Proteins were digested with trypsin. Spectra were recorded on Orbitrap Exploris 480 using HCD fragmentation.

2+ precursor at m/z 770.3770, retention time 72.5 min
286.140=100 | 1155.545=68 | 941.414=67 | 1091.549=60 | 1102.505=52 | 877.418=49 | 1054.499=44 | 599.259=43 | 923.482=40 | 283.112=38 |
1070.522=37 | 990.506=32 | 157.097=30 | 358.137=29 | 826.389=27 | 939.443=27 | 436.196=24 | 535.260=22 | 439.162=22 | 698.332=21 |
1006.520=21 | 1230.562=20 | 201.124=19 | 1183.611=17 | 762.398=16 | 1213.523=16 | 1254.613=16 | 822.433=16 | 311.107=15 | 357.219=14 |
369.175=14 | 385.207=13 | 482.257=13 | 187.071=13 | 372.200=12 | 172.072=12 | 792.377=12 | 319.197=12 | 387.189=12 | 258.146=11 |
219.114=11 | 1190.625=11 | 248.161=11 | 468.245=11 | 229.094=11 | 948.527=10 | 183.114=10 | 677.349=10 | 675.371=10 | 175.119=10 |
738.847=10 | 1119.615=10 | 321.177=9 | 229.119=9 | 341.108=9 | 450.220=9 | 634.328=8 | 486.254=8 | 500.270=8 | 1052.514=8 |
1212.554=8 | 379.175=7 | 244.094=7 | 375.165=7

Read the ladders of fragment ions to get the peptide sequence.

The precursor's neutral mass is 1538.739 Da, given m/z 770.3770 and charge 2+.

y-ion ladder, read starting at the C-terminus, from H2O plus a proton (19.018):
y1 175.119: +156.101 = R
y3 379.175: +204.056 = a gap that may be G + M(+15.99) (this step gives no order)
y4 436.196: +57.021 = G
y5 599.259: +163.063 = Y
y6 698.332: +99.073 = V
y7 826.389: +128.057 = Q
y8 941.414: +115.025 = D
y9 1054.499: +113.085 = L/I
y10 1155.545: +101.046 = T
y11 1254.613: +99.068 = V
What is left from the last y ion to MH+: 285.13 = a gap that may be E + R, or V + W (this step gives no order)

b ladder as read from the N-terminus, with a proton (1.007) as the base:
b(n) 157.097: +156.090 = a gap that may be R, or G + V (this step gives no order)
b(n) 286.140: +129.043 = E
b(n) 385.207: +99.067 = V
b(n) 486.254: +101.047 = T

That gives [156.090]EVTLDQVYG[204.056]R; these steps do not settle the rest. L = Leu or Ile.

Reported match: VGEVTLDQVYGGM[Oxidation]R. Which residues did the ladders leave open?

Gap 156.090 -> VG (156.090)
Gap 204.056 -> GM[Oxidation] (204.057)
Calculated mass 1538.740 Da; observed 1538.739 Da.

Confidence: 0.99
Marked peaks: {"b2": 157.097, "y1": 175.119, "int. VT-H2O": 183.114, "int. GE": 187.071, "int. VT": 201.124, "int. EV": 229.119, "int. DQ": 244.094, "a3": 258.146, "b3": 286.140, "y4-CH4SO": 372.200, "y3": 379.175, "b4": 385.207, "int. GEVT": 387.189, "y4": 436.196, "b5-H2O": 468.245, "b5": 486.254, "y5-CH4SO": 535.260, "y5": 599.259, "y6-CH4SO": 634.328, "y6": 698.332, "y7": 826.389, "y8-CH4SO": 877.418, "b9-H2O": 923.482, "y8": 941.414, "y9-CH4SO": 990.506, "y9": 1054.499, "y10-CH4SO": 1091.549, "y10": 1155.545, "y11": 1254.613}
Further peaks fit a co-eluting peptide: M[Oxidation]YQYFDNLESSK (2+, m/z 770.84): b2 311.107, y3 321.177, b3 439.162, y4 450.220, y6 677.349, y7 792.377, y8 939.443, y9 1102.505, y10 1230.562